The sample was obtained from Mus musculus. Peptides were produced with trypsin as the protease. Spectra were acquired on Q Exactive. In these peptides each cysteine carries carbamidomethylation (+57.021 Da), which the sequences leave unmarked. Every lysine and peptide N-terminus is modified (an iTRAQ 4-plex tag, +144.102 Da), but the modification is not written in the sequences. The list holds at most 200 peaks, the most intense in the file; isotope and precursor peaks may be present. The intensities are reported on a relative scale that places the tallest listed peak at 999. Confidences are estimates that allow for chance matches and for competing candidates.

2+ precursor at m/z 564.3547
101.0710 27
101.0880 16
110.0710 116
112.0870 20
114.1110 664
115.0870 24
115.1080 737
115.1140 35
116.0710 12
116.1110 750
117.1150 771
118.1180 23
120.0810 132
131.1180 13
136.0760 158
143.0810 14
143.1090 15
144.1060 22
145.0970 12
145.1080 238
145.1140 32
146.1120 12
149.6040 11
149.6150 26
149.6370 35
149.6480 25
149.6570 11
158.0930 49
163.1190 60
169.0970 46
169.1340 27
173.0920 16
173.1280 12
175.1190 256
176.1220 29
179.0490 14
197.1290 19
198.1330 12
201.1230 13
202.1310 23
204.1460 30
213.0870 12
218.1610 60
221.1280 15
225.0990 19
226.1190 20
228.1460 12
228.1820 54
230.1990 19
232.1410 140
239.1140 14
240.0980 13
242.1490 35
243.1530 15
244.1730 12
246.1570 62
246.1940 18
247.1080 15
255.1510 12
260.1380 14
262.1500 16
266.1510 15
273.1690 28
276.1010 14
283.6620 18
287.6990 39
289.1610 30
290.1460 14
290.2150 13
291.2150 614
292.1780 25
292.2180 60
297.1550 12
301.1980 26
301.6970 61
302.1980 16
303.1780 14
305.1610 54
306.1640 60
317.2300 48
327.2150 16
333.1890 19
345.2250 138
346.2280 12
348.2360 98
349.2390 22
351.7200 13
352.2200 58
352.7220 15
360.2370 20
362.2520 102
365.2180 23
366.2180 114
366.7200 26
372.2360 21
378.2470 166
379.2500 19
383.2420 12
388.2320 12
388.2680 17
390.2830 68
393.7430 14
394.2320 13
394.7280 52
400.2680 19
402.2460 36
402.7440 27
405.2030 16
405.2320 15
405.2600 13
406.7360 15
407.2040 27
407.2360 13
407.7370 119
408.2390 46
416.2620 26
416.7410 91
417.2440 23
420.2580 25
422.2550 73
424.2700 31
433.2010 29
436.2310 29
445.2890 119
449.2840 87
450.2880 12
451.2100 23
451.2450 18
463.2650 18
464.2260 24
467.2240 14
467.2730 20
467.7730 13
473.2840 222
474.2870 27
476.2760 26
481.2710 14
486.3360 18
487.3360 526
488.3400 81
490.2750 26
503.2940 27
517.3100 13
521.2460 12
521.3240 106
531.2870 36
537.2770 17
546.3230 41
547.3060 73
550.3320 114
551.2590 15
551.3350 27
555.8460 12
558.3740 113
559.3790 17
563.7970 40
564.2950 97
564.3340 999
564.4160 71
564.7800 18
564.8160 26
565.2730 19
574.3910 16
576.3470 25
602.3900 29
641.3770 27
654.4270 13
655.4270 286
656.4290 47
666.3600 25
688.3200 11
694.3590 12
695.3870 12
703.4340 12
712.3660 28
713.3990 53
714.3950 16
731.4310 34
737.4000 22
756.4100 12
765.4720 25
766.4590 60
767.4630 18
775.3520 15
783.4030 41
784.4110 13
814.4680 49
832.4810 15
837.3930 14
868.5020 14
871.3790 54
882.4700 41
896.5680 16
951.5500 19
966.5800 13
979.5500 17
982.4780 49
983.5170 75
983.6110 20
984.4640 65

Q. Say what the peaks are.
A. imm. Q (101.0710), reporter ion (114.1110), reporter ion (115.1080), reporter ion (115.1140), reporter ion (116.1110), reporter ion (117.1150), reporter ion isotope (118.1180), cleaved tag (145.1080), cleaved tag isotope (146.1120), a1 (204.1460), b1 (232.1410), internal PAP (266.1510), y1 (291.2150), y1 isotope (292.2180), internal QPA (297.1550), a2 (317.2300), b2-18 (327.2150), b2 (345.2250), b2 isotope (346.2280), internal PAPV (365.2180), y2 (390.2830), a3 (445.2890), b3 (473.2840), b3 isotope (474.2870), y3 (487.3360), y3 isotope (488.3400), parent-17^2 (555.8460), y4 (558.3740), y4 isotope (559.3790), b5 (641.3770), y5 (655.4270), y5 isotope (656.4290), y6-17 (766.4590), y6-17 isotope (767.4630), y7 (896.5680)

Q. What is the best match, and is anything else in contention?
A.
- SLQPAPVK, probability 99%

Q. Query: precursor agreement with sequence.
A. The calculated value is m/z 564.3550, and the resulting error is -0.5 ppm.

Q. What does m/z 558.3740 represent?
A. m/z 558.3740 is identified as y4, representing the last 4 residues (APVK), charge 1+.

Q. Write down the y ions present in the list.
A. y1, y2, y3, y4, y5 and y7.

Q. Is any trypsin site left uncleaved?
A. Zero.